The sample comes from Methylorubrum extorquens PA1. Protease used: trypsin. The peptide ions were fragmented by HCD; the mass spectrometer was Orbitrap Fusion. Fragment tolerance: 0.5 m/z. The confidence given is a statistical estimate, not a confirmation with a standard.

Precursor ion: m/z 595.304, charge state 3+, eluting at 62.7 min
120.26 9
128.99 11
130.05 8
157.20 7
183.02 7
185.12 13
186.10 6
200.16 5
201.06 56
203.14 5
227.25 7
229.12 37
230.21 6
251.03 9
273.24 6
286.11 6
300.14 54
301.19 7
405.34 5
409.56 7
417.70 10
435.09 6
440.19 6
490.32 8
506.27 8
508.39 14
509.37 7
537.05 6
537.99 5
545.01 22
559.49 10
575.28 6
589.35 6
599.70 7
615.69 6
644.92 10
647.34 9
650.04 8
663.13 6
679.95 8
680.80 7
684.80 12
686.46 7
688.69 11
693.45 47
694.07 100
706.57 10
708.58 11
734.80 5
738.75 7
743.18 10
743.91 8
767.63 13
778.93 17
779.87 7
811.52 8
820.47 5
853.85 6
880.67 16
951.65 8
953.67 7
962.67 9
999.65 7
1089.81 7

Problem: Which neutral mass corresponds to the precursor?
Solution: Mass (neutral) 1782.890 Da, computed as (m/z − 1.00728) × 3.

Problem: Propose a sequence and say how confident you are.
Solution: DLAVPAEHAISGDGLYR
P(correct): 99%

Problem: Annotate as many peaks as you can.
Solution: 201.06 [a2] | 300.14 [b3] | 693.45 [y13^2] | 229.12 [b2] | 545.01 [y10^2] | 880.67 [y8] | 508.39 [y4] | 767.63 [y7] | 684.80 [y13-H2O^2 or y13-NH3^2] | 644.92 [y12^2] | 743.18 [y14^2] | 417.70 [b8^2] | 951.65 [y9] | 999.65 [b10-H2O] | 157.20 [y1-H2O]

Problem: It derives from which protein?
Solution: Putative fatty acid synthase multidomain protein (RkpA-like wcbR-like) (TK0001_4078, A0A2N9ATX9), residues 1036 to 1052 (not unique: other genes encoding it, 1).